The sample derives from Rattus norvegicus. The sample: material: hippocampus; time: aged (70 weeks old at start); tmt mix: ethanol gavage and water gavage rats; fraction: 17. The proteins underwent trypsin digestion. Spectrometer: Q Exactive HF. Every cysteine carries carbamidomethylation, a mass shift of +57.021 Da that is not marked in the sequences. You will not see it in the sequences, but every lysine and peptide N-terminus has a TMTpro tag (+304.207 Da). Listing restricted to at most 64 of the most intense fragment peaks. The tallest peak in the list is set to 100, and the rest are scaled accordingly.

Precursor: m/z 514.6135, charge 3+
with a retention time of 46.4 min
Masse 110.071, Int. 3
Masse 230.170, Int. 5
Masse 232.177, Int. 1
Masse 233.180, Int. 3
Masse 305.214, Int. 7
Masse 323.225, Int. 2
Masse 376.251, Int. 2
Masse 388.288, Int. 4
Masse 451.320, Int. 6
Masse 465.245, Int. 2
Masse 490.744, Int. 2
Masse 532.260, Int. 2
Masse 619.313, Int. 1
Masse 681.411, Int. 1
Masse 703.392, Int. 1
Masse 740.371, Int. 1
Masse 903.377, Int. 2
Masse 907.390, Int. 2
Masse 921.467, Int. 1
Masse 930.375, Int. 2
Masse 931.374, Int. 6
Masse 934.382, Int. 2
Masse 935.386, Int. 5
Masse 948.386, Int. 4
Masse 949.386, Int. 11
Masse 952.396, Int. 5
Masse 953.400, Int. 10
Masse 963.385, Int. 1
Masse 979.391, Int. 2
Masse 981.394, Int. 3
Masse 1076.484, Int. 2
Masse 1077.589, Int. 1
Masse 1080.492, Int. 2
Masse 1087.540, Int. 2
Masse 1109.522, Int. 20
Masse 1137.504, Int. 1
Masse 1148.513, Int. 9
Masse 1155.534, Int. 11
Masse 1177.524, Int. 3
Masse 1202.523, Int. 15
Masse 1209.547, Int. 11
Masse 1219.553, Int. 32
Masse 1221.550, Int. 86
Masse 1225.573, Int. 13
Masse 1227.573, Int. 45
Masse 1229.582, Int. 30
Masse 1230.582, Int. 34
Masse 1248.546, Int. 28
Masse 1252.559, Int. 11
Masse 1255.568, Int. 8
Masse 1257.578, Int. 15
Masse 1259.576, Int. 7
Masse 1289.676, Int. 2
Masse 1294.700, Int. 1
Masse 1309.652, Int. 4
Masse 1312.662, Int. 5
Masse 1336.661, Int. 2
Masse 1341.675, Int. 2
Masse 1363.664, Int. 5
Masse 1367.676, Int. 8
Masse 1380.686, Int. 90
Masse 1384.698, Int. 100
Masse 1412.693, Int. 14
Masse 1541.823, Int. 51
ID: none found
Precursor neutral mass: 1540.819 Da